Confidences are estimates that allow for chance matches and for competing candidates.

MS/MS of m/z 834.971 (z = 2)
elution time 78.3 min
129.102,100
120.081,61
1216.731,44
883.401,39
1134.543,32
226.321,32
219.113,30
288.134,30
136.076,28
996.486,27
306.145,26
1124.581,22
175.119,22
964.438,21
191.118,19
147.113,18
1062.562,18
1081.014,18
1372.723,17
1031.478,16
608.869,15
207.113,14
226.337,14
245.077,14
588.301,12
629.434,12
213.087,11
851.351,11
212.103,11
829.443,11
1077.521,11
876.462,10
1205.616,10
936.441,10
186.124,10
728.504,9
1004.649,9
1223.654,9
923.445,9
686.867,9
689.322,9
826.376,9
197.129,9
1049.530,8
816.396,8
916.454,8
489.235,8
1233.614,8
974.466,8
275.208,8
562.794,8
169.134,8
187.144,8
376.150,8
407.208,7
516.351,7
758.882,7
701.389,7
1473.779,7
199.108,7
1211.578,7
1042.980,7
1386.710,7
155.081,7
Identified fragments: y1+ = 147.113 | y2+ = 275.208 | y4+ = 516.351 | y5+ = 629.434 | y6+ = 728.504 | y8+ = 1004.649 | y10+ = 1216.731 | y10++ = 608.869 | b2+ = 219.113 | b3+ = 306.145 | y1-H2O+ = 129.102 | b3-H2O+ = 288.134 | a2+ = 191.118 | internal-PDY = 376.150 | internal-PDYL = 489.235 | internal-PDYLV = 588.301 | internal-PDYLVI = 701.389 | immonium F = 120.081 | immonium Y = 136.076
Best match: FASFPDYLVIQIKK, secure, 99%
Formula: C82H125N17O20 | Calculated monoisotopic mass: 1667.9287 Da | Matched intensity: 44% | Bond coverage: 9 of 13 | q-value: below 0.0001 | Source protein: Ubiquitin carboxyl-terminal hydrolase (Usp5, A6ILL7) | Location: 562-575 | Neutral mass: 1667.927 Da | Residues the ladder does not order: F1-A2, P5-D6, Y7-L8, Q11-I12

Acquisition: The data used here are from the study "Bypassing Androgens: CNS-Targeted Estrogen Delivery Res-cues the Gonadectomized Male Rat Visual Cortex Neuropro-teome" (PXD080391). Species of origin: Rattus norvegicus. Sample details: strain: Brown Norway; material: visual cortex; treatment: orchiectomy. Enzyme used for proteolysis: trypsin. Analysis was carried out on Orbitrap Exploris 480.